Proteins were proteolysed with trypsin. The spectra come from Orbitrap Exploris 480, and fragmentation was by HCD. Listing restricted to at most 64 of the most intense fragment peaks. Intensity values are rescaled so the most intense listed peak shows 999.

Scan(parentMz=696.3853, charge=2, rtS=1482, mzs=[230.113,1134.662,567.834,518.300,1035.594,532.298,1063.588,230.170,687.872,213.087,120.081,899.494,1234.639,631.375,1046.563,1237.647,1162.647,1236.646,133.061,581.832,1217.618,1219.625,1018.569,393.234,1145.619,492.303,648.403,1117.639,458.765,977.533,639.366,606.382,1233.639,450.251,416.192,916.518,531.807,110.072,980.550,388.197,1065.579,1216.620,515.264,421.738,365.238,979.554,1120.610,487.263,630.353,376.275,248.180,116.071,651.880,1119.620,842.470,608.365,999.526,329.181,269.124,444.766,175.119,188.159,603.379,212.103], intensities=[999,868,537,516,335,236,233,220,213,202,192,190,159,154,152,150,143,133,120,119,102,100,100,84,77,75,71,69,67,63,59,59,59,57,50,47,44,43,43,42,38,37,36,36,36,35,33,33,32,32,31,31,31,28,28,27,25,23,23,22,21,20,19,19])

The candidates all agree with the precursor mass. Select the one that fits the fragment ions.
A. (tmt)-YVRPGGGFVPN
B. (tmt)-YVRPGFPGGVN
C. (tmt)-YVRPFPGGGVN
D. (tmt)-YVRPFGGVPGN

A, peptide (tmt)-YVRPGGGFVPN.

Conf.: very high
Ions assigned: 133.061 y1; 230.113 y2; 329.181 y3; 393.234 b1; 492.303 b2; 648.403 b3; 916.518 b7; 458.765 b7^2+; 1063.588 b8; 532.298 b8^2+; 1162.647 b9; 581.832 b9^2+; 630.353 b10^2+; 212.103 y2-18; 213.087 y2-17; 631.375 b3-17; 842.470 b6-17; 421.738 b6-17^2+; 899.494 b7-17; 450.251 b7-17^2+; 1046.563 b8-17; 365.238 a1; 1035.594 a8; 1134.662 a9; 687.872 p-17^2+; 269.124 int. PGGG; 416.192 int. PGGGF; 515.264 int. PGGGFV; 120.081 immonium F; 230.170 cleaved tag